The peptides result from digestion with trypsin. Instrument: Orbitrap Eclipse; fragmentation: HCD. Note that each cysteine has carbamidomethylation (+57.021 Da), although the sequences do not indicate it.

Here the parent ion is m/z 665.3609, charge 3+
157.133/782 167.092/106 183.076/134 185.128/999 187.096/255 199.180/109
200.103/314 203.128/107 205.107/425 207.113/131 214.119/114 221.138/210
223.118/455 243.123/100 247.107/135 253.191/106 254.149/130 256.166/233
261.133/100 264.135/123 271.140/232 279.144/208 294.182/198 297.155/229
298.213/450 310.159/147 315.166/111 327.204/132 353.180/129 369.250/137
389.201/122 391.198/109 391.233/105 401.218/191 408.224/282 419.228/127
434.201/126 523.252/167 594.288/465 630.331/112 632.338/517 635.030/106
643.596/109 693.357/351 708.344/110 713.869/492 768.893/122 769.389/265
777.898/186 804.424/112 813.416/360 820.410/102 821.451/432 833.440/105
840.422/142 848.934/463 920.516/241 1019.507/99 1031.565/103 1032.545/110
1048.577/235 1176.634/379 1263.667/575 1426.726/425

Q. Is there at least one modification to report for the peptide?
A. None to report.

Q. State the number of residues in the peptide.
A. 19 residues.

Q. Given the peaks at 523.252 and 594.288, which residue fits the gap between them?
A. The interval measures 71.036 and matches alanine (A), residue mass 71.037.

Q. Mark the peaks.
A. y2+ at 294.182, y3+ at 408.224, y4+ at 523.252, y5+ at 594.288, y6+ at 693.357, y7+ at 821.451, y8+ at 920.516, y9+ at 1048.577, y11+ at 1176.634, y12+ at 1263.667, y12++ at 632.338, y13+ at 1426.726, y13++ at 713.869, y14++ at 777.898, y15++ at 813.416, y16++ at 848.934, b2+ at 185.128, b3+ at 298.213, b4+ at 369.250, y3-NH3+ at 391.198, y7-NH3+ at 804.424, y14-H2O++ at 768.893, y14-NH3++ at 769.389, y16-NH3++ at 840.422, a2+ at 157.133, AQ internal at 200.103, IAA internal at 256.166, AAQ internal at 271.140, AAQY internal at 434.201

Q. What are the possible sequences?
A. ALIAAQYSGAQVKVADNFK
Confidence: very high, 99%